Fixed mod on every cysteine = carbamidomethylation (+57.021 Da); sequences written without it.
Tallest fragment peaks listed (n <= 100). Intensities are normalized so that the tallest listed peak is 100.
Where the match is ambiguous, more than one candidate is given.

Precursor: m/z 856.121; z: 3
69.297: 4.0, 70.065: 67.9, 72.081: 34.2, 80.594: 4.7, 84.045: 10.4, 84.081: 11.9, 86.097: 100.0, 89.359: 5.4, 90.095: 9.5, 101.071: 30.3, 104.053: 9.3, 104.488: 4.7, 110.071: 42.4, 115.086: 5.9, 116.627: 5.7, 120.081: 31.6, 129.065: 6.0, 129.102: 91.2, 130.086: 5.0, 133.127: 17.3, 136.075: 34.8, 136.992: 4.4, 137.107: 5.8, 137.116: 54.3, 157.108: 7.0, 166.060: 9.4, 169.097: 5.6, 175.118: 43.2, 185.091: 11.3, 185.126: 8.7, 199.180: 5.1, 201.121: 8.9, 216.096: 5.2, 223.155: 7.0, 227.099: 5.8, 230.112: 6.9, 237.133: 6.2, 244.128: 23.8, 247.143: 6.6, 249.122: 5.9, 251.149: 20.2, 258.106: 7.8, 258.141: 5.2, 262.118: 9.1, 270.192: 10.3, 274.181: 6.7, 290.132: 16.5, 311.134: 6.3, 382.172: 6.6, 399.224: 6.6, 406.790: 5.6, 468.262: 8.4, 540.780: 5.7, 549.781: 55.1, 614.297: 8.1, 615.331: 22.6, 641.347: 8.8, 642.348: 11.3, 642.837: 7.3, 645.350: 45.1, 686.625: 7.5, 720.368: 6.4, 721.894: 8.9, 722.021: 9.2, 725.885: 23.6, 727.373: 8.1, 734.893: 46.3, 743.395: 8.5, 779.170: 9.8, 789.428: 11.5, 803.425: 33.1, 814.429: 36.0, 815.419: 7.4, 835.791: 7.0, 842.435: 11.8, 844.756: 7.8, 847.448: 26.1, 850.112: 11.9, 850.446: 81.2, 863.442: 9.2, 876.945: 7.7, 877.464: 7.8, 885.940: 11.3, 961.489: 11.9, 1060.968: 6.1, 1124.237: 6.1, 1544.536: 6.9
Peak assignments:
- y1, 175.118
- y2, 274.181
- y4, 468.262
- y5, 615.331
- y6, 743.395
- y7, 814.429
- y8, 961.489
- y10 2+, 614.297
- y14 2+, 842.435
- y15 2+, 885.940
- b2, 270.192
- b10 2+, 549.781
- b13 2+, 734.893
- b14 2+, 803.425
- b15 2+, 876.945
- y1-H2O, 157.108
- b10-H2O 2+, 540.780
- b13-H2O 2+, 725.885
- p-H2O 3+, 850.112
- p-NH3 3+, 850.446
- internal-SQ, 216.096
- internal-AAS, 230.112
- internal-HV, 237.133
- internal-TAA, 244.128
- internal-KE, 258.141
- immonium P, 70.065
- immonium V, 72.081
- immonium E-H2O, 84.045
- immonium K-NH3, 84.081
- immonium L/I, 86.097
- immonium Q, 101.071
- immonium H, 110.071
- immonium F, 120.081
Leading candidate: RIPWTAASSQLKEHFAQFGHVR (prob. 0.99)
Chemical formula: C117H176N36O30
Calculated monoisotopic mass: 2565.3353 Da
Intensity explained: 56%
Taxon: Homo sapiens
Precursor neutral mass: 2565.341 Da
Residues whose order the peaks leave open: R1-I2, P3-A7, S9-Q10, L11-K12, G19-H20

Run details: Source organism: Homo sapiens. Proteolytic enzyme: trypsin. The fragments were produced by HCD.